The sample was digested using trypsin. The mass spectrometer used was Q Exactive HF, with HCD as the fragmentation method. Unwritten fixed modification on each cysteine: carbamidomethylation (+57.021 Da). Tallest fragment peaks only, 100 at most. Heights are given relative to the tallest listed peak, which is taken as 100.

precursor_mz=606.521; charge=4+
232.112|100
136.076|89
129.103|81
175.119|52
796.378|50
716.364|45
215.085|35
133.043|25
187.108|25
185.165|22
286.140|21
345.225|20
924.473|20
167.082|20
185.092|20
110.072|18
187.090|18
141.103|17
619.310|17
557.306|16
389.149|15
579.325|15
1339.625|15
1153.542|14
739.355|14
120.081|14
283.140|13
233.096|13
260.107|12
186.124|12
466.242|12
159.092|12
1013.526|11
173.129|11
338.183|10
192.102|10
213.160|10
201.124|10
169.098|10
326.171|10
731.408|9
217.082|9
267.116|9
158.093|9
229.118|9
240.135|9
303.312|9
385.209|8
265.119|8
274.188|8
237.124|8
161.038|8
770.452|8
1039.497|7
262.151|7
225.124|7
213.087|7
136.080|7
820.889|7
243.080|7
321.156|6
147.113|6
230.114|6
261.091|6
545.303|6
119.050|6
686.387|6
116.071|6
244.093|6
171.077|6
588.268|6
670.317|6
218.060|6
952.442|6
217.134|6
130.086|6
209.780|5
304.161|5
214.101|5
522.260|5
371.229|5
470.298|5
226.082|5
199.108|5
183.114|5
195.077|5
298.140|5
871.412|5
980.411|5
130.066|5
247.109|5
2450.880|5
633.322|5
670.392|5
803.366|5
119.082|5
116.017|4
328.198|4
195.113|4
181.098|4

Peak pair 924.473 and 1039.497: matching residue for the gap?
The separation is 115.024, consistent with aspartate (D) at residue mass 115.027.

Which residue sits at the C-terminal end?
It is arginine (R).

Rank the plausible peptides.
CVEMYTDGKWNDKGCLQYR
Est. probability: 99%
Could also be: none found

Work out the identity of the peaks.
133.043: a1
136.076: Imm-Y
158.093: y1-NH3
159.092: Imm-W
175.119: y1
232.112: a2
260.107: b2
321.156: y2-NH3
338.183: y2
389.149: b3
466.242: y3
579.325: y4
670.317: y10++
739.355: y5
796.378: y6
924.473: y7
952.442: y15++
1039.497: y8
1153.542: y9
1339.625: y10

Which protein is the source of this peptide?
Pulmonary surfactant-associated protein A (Sftpa1, P35242), residues 224 to 242.

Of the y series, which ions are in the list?
y1, y2, y3, y4, y5, y6, y7, y8, y9, y10 and y15.